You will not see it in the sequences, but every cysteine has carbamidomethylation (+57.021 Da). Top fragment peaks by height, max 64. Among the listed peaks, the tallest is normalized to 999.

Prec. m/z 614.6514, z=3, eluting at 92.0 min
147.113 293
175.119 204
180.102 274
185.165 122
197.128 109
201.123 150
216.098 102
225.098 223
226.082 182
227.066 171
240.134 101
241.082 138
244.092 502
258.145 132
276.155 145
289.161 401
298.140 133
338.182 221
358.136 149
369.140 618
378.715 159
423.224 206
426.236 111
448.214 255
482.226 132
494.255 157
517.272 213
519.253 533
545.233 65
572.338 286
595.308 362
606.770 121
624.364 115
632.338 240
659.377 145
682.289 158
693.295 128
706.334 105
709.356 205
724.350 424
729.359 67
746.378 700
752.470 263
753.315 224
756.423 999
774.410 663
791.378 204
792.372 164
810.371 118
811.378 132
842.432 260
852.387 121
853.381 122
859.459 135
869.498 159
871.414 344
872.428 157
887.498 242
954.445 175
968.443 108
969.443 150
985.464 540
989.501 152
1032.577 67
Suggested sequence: SHLPNQNYLGTVLDNR selected as M+1
Probability: 85%
Theoretical neutral mass: 1839.9228 Da
Intensity explained: 17%
Residues the ladder does not order: S1-H2, P4-N7, G10-V12, L13-D14
Peak annotations: y1 = 175.12, b2 = 225.10, y2 = 289.16, b3 = 338.18, y4 = 517.27, y7 = 774.41, b7 = 791.38, y8 = 887.50, b8 = 954.45
Probable co-eluting peptide: HSDNVEAVFSMAQIHR [z=3] - b7 = 753.32, y7 = 842.43, b8 = 852.39, y8 = 989.50

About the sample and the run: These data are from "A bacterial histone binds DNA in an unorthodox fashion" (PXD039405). Protease: trypsin. The technique used to fragment the peptides was HCD.